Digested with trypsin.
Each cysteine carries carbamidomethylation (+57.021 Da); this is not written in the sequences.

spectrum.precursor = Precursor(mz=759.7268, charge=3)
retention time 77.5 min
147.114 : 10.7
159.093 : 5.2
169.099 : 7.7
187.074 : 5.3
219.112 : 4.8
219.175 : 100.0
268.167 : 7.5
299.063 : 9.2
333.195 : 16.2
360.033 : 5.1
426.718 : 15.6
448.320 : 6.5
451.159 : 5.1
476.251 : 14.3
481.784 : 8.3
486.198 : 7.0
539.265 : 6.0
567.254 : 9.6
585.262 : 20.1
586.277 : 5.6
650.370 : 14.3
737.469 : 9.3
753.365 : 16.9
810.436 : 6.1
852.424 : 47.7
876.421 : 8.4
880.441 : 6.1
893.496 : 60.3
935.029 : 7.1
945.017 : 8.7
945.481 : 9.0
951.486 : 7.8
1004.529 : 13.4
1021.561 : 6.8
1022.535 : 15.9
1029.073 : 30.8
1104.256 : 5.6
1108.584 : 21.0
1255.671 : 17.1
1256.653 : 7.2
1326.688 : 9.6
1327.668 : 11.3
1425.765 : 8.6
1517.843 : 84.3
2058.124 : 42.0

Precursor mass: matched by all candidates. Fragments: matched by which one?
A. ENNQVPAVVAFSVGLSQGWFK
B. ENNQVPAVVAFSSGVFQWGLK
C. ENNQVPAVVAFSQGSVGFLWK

Answer: C, ENNQVPAVVAFSQGSVGFLWK. Match counts for b and y ions: 12 for A, 12 for B and 15 for C.

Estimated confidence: almost certain, 99%
Marked peaks: 893.50 [y8]; 852.42 [b8]; 1108.58 [y10]; 585.26 [b5]; 1255.67 [y11]; 753.37 [b7]; 333.20 [y2]; 1022.54 [b10]; 650.37 [y5]; 1004.53 [b10-H2O]; 147.11 [y1]; 1326.69 [y12]; 567.25 [b5-H2O]; 1425.77 [y13]; 951.49 [b9]; 169.10 [internal PA]; 268.17 [internal VPA]; 1256.65 [b12]; 486.20 [b4]; 1021.56 [y9]; 159.09 [imm(W)]; 219.11 [internal AF]